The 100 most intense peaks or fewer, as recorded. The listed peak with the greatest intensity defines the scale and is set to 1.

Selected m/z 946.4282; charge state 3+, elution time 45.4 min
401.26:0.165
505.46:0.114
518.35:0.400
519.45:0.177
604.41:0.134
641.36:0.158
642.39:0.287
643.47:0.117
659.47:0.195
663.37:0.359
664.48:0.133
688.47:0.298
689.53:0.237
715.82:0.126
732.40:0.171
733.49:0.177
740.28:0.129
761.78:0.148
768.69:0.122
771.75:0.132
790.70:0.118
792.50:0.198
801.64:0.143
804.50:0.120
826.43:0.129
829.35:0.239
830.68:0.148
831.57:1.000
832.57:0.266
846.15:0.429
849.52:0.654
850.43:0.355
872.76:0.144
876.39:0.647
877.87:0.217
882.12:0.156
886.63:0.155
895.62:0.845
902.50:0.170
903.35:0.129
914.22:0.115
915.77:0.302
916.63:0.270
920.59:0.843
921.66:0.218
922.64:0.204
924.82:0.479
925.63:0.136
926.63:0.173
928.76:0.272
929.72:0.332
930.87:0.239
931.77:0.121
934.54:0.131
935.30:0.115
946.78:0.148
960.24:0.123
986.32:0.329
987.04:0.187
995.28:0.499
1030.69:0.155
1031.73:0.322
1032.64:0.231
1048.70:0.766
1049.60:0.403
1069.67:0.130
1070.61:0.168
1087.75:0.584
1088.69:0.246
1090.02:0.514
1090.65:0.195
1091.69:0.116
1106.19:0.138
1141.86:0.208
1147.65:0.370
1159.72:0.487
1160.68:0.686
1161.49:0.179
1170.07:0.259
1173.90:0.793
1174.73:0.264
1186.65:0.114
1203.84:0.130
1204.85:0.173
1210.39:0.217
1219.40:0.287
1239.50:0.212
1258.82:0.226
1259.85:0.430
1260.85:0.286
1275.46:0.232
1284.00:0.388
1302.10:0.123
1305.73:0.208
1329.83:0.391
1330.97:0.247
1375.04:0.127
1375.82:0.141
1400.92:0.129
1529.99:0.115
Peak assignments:
y3 +EPR	401.26
y5 +YV	663.37
y6 +E	792.50
y7 +G	849.52
y8 +A	920.59
y9 +Q	1048.70
y10 +V	1147.65
y12 +DL	1375.82
y12^2	688.47
y15^2 +PDY	876.39
y19^2	1090.02
b6	659.47
b15^2	846.15
b16^2 +V	895.62
b18^2 +QA	995.28
b22^2	1219.40
b23^2 +E	1284.00
y8-H2O	902.50
b8-NH3	826.43
b6-H2O or b12-H2O^2	641.36
b10 or b20^2	1087.75
y5 M+1	664.48
y7 M+1	850.43
y8 M+1	921.66
y9 M+1	1049.60
Proposed peptide: QGKETDPSEDPDYDLVQAGEYVEPR - confident, 99%
Elemental formula: C121H181N31O48
Monoisotopic mass: 2836.2675 Da
Share of listed intensity explained: 37%
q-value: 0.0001
Precursor neutral mass: 2836.263 Da

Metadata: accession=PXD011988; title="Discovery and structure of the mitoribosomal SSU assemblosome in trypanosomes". The origin of the sample is Trypanosoma brucei brucei TREU927. The digestion used trypsin. MS instrument: LTQ Orbitrap Elite. Fragments were measured at unit resolution, so match them within 0.5 m/z.